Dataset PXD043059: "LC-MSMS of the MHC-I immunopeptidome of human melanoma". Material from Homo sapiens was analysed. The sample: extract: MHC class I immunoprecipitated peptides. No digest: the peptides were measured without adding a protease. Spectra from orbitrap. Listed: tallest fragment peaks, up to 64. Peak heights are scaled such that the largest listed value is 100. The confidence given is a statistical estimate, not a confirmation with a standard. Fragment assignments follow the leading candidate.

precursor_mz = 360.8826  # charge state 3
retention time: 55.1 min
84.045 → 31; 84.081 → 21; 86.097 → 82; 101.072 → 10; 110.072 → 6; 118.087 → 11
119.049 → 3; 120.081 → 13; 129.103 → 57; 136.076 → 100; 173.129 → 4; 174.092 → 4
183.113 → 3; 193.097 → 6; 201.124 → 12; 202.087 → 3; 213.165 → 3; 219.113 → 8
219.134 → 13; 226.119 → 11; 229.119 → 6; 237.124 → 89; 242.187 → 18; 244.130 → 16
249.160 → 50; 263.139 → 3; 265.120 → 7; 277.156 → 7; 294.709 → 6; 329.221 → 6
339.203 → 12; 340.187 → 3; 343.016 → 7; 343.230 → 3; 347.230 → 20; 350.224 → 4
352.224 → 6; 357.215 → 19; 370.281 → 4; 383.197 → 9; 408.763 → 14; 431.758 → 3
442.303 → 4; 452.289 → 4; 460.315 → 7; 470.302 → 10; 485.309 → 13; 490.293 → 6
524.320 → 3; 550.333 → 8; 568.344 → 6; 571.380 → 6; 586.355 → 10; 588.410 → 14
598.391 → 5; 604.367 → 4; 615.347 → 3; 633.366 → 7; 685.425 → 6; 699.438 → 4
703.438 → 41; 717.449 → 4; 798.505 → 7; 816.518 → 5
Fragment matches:
| m/z | ion |
|---|---|
| 118.09 | y1 +V |
| 219.13 | y2 +T |
| 347.23 | y3 +K |
| 460.32 | y4 +L |
| 588.41 | y5 +K |
| 294.71 | y5++ |
| 703.44 | y6 +D |
| 352.22 | y6++ |
| 816.52 | y7 +I |
| 408.76 | y7++ |
| 490.29 | y8++ +Y |
| 265.12 | b2 +TY |
| 431.76 | b7++ |
| 201.12 | y2-H2O |
| 329.22 | y3-H2O |
| 442.30 | y4-H2O |
| 571.38 | y5-NH3 |
| 685.43 | y6-H2O |
| 798.51 | y7-H2O |
| 237.12 | a2 |
| 229.12 | internal-ID |
| 242.19 | internal-KL |
| 244.13 | internal-DK |
| 249.16 | internal-YI-CO |
| 277.16 | internal-YI |
| 357.22 | internal-IDK |
| 370.28 | internal-KLK |
| 470.30 | internal-IDKL |
| 485.31 | internal-DKLK |
| 84.08 | immonium K-NH3 |
| 86.10 | immonium L/I |
| 136.08 | immonium Y |
Proposed peptide: TYIDKLKTV
Posterior probability: 98%
Formula: C50H85N11O15; Error: +3.1 ppm; Share of listed intensity explained: 71%; Bonds covered: 8 of 8; Observed mass: 1079.626 Da; Residues the ladder does not order: none